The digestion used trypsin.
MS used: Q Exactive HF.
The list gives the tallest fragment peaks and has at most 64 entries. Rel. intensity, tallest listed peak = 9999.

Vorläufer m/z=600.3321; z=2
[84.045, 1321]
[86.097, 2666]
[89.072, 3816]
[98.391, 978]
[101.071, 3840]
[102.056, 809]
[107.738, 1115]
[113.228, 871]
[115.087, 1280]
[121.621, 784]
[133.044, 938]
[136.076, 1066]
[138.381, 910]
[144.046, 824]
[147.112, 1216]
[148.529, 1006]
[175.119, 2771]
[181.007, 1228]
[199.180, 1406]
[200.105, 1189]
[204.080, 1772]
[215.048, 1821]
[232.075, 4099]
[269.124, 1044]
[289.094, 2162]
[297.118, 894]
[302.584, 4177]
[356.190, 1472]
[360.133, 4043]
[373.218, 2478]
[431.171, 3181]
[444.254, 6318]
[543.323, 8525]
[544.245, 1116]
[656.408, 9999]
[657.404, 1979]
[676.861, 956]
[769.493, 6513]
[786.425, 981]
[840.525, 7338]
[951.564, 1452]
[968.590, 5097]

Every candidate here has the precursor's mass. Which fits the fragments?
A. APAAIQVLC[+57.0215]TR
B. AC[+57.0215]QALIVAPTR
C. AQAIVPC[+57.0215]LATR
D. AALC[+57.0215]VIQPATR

Best fit: B
b and y ions matched to peaks: 1 for A, 11 for B, 2 for C and 2 for D.

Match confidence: confident, 99%
Ion assignments: 84.045 is immonium Q-NH3, 86.097 is immonium L/I, 101.071 is immonium Q, 133.044 is immonium C(cam), 175.119 is y1, 204.080 is a2, 232.075 is b2, 289.094 is int. C[+57.0215]Q, 356.190 is y3-NH3, 360.133 is b3, 373.218 is y3, 431.171 is b4, 444.254 is y4, 543.323 is y5, 656.408 is y6, 769.493 is y7, 840.525 is y8, 951.564 is y9-NH3, 968.590 is y9